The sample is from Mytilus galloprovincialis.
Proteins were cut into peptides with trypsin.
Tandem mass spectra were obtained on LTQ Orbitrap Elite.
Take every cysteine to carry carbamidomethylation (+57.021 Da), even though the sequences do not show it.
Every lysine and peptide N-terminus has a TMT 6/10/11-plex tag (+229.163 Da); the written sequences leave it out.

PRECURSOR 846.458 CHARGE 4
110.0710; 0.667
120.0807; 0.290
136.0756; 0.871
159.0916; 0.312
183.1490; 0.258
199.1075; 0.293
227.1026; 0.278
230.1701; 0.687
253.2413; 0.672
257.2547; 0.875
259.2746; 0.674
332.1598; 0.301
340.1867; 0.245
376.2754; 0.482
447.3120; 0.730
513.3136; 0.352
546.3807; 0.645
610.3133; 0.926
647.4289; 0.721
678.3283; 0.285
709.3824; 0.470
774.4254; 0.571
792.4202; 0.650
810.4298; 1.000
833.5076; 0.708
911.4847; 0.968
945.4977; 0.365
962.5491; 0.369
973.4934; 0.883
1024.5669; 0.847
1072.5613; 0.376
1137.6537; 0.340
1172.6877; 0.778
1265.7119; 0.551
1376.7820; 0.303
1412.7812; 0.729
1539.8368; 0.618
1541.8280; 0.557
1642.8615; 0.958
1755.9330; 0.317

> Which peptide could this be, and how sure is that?
  FGEDKIEVYHSNFWPLEWTVAK | 0.99

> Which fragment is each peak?
y1 +K = 376.28; y2 +A = 447.31; y3 +V = 546.38; y4 +T = 647.43; y5 +W = 833.51; y6 +E = 962.55; y8 +PL = 1172.69; b4 = 678.33; b8 = 1376.78; b9 +Y = 1539.84; internal PLE = 340.19; imm(H) = 110.07; imm(F) = 120.08; imm(Y) = 136.08; imm(W) = 159.09; intact tag = 230.17

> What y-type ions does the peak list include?
y1, y2, y3, y4, y5, y6 and y8.